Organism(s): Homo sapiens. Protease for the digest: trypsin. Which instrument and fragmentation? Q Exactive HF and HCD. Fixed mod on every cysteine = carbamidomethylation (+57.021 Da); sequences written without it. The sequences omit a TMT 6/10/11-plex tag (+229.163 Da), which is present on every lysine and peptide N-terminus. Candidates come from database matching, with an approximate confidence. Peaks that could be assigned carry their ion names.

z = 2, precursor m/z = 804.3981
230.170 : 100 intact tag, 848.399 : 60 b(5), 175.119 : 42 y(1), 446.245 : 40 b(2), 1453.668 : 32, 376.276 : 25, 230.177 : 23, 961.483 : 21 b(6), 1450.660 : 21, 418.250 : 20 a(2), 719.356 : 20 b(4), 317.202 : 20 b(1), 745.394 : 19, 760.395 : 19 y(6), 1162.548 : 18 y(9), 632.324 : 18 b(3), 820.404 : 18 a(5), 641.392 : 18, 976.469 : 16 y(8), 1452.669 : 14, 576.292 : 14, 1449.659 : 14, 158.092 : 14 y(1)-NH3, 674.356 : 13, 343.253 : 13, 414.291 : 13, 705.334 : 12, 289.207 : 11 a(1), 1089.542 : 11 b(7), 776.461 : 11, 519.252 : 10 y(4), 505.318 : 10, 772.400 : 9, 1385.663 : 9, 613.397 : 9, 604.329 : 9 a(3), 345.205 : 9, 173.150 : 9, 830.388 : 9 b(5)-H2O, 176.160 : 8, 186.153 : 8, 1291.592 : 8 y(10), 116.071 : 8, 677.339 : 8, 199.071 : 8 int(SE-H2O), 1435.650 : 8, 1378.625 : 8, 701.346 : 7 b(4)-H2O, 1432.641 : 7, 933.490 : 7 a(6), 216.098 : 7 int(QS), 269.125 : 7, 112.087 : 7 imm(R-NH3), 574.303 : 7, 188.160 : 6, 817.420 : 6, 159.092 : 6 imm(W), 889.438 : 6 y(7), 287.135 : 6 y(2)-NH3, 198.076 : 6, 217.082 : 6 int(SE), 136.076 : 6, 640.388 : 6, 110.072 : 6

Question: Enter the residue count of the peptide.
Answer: It contains 11 residues.

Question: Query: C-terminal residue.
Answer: Arginine, i.e. R.

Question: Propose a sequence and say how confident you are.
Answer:
  SEWSELQSQER - 99%

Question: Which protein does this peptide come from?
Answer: Tyrosine-protein phosphatase non-receptor type 12 (PTPN12, Q05209), residues 697 to 707.